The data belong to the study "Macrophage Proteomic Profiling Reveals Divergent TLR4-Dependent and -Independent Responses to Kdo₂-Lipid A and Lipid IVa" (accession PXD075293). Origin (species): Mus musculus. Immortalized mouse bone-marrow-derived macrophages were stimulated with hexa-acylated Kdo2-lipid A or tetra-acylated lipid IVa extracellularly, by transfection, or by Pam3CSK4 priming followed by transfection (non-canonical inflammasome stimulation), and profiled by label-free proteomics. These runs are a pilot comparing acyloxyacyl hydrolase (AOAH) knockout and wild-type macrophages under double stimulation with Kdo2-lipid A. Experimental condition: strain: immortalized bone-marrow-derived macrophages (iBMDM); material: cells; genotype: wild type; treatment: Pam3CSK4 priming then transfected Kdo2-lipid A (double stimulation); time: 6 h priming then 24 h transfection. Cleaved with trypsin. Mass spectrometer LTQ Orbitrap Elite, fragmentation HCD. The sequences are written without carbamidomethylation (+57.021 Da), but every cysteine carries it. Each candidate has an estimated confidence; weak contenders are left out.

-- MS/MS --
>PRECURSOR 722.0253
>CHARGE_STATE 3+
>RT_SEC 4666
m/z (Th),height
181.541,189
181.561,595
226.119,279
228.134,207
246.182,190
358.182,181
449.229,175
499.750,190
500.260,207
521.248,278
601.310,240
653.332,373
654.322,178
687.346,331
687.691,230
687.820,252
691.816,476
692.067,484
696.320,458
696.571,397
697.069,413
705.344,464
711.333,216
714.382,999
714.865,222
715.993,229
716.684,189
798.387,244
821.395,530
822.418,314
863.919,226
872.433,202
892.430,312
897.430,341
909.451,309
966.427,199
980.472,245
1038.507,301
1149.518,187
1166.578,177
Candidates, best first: {"LHDSVVM[Oxidation]VTQESDNSFLVK": "fairly high"}
Mods: oxidation on M7 | Calculated monoisotopic mass: 2163.0518 Da | Precursor mass error: +1.1 ppm | Share of listed intensity explained: 18% | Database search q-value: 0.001 | From protein: Adipose-secreted signaling protein (Adissp, Q9D1K7) | Location: 36-54 | Species: Mus musculus | Stretches of unproven order: L1-M7, S12-L17, V18-K19
Fragment annotation: [(892.430, "y8-NH3"), (909.451, "y8"), (1038.507, "y9"), (980.472, "b9-H2O"), (798.387, "b7"), (246.182, "y2"), (499.750, "b9++"), (1166.578, "y10"), (449.229, "b8++")]